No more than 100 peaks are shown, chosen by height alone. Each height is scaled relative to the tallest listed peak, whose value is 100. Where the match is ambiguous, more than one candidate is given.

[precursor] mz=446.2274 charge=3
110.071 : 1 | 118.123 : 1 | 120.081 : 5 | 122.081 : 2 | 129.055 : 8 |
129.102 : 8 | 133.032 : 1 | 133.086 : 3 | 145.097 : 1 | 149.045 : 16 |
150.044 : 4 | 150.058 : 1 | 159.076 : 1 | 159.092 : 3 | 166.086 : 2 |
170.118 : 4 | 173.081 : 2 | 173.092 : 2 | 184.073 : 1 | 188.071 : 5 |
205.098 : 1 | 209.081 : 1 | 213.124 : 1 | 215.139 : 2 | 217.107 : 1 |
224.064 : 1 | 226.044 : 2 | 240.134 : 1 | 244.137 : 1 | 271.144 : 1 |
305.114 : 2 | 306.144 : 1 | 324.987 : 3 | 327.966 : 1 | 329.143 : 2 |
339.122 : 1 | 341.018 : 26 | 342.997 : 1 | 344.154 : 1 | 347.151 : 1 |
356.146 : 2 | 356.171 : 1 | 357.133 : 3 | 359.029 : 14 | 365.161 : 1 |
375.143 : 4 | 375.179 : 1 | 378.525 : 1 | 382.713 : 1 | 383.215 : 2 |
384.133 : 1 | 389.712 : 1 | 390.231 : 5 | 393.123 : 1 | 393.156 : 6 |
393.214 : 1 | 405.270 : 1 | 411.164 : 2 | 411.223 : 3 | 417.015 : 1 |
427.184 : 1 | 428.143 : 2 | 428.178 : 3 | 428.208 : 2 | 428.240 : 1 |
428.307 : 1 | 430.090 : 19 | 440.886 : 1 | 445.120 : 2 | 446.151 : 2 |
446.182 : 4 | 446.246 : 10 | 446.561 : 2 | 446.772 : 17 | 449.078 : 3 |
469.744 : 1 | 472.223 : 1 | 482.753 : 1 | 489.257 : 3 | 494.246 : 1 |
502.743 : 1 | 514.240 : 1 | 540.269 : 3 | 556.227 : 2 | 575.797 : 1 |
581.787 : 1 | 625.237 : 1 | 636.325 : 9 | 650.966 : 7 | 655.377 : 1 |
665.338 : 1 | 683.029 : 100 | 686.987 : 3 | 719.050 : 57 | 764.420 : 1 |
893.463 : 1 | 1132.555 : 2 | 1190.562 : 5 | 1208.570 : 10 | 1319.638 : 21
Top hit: KEDAEKFRQW, 90%
Chemical formula: C60H89N17O18; Monoisotopic mass: 1335.6571 Da; Share of listed intensity explained: 11%; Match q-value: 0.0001; Precursor neutral mass: 1335.660 Da; Residues whose order the peaks leave open: R8-Q9
Identified fragments:
1208.57,y_9
636.33,y_4
120.08,Imm-F
1190.56,y_9-H2O
159.09,Imm-W
489.26,y_3
540.27,y_8++
556.23,b_5-NH3
356.15,b_3-NH3
893.46,y_6
764.42,y_5
240.13,b_2-H2O
427.18,b_4-NH3
205.10,y_1
482.75,y_7++
382.71,y_5++
494.25,b_8-NH3++

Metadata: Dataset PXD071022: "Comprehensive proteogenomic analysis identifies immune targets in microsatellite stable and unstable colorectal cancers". Source species: Homo sapiens. These are peptides measured without any protease digest. Data acquired on Orbitrap Ascend.